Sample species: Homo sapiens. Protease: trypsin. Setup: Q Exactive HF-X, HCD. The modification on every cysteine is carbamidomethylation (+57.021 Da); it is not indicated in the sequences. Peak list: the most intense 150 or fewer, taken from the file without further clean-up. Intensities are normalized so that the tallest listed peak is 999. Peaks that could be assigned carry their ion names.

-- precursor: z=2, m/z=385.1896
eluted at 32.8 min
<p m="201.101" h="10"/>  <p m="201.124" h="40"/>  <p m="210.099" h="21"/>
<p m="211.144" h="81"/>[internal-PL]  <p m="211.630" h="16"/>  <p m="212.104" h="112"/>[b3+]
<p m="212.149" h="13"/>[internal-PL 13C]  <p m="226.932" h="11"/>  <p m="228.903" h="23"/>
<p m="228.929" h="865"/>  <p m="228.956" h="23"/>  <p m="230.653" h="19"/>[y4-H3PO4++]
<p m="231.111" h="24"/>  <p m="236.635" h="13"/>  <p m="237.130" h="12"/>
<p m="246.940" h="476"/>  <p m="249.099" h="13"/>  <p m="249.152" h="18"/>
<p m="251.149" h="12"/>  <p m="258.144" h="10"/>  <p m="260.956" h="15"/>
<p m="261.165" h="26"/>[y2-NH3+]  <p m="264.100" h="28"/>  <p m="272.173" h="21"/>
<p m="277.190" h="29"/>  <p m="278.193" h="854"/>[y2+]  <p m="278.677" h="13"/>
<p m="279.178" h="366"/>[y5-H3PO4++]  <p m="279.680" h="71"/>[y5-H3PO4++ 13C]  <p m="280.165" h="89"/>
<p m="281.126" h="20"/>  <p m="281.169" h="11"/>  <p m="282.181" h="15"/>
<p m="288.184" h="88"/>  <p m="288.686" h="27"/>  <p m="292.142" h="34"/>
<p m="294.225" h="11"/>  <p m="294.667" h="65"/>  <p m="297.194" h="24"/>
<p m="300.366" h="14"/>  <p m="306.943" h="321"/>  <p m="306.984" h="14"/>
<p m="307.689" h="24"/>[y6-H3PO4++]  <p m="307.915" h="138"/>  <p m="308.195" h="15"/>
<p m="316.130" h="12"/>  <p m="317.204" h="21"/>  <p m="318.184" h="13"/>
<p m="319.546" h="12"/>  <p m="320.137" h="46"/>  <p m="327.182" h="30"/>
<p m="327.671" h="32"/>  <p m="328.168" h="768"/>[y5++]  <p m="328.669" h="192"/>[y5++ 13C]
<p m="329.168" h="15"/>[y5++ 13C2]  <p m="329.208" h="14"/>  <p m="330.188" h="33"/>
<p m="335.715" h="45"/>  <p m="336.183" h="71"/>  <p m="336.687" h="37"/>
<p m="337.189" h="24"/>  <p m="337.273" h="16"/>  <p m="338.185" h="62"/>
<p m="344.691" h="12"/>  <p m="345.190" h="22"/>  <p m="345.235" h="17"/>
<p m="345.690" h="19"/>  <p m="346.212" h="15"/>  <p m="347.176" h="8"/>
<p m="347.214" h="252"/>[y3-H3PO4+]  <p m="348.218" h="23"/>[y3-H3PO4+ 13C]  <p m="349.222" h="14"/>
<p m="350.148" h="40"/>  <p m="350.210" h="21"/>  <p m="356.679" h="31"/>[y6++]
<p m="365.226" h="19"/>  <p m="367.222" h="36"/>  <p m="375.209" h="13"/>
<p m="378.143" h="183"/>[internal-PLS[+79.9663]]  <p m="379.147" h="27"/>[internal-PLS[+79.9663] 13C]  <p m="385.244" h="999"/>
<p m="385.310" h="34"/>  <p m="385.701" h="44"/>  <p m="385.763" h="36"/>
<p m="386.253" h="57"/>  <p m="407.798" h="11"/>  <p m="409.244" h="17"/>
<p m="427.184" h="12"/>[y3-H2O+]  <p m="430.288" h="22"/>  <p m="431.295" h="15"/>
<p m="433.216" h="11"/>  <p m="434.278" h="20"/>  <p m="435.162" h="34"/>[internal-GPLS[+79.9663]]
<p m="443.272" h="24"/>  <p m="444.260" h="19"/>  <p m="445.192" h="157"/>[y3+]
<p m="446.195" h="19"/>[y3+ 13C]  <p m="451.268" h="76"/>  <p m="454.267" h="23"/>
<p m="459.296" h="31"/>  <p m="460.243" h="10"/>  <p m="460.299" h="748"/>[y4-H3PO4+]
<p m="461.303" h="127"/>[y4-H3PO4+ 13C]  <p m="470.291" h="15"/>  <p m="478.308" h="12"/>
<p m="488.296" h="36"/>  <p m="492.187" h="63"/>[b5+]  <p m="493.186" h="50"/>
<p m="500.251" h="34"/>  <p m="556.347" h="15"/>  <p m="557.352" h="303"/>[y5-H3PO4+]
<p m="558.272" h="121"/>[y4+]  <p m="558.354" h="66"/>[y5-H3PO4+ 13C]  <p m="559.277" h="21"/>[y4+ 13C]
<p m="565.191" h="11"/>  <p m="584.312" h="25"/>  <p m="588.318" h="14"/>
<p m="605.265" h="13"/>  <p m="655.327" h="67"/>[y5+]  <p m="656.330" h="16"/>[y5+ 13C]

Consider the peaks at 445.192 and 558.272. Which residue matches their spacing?
The spacing comes out at 113.080. That corresponds to leucine or isoleucine (L/I), residue mass 113.084.

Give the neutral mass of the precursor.
The calculation (m/z − 1.00728) × 2 returns 768.365 Da.

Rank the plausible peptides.
GGPLS[+79.9663]PR[+6.0201]
Conf.: 99%
Alternative assignments: n/a

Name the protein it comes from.
Trinucleotide repeat-containing gene 18 protein (TNRC18, O15417), residues 2029 to 2035.